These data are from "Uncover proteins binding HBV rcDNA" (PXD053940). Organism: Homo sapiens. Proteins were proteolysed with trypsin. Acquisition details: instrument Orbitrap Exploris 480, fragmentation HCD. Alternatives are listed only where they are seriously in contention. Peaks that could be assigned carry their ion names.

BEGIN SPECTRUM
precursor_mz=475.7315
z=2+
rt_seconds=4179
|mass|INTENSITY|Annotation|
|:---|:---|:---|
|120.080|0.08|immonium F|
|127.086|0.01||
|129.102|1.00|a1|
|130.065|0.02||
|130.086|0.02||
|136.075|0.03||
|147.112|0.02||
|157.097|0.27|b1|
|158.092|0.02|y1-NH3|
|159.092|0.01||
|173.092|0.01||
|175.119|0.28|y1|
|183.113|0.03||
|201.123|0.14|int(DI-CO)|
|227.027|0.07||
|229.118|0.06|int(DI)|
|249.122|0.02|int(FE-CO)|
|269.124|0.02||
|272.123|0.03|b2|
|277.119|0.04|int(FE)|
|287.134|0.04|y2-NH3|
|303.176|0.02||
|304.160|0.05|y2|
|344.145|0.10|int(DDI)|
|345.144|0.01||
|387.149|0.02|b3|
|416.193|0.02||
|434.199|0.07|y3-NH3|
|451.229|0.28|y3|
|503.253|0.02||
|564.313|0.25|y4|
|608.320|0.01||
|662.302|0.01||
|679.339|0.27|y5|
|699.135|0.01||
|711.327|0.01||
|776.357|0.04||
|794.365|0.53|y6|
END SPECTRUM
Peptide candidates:
  [+43.0058]-IDDIFER (prob. 85%)
Source protein: Spectrin beta chain, non-erythrocytic 1 (SPTBN1, Q01082) | Residues: 1541-1547 | Taxon: Homo sapiens | Observed mass: 949.448 Da | Order not shown by the fragments: none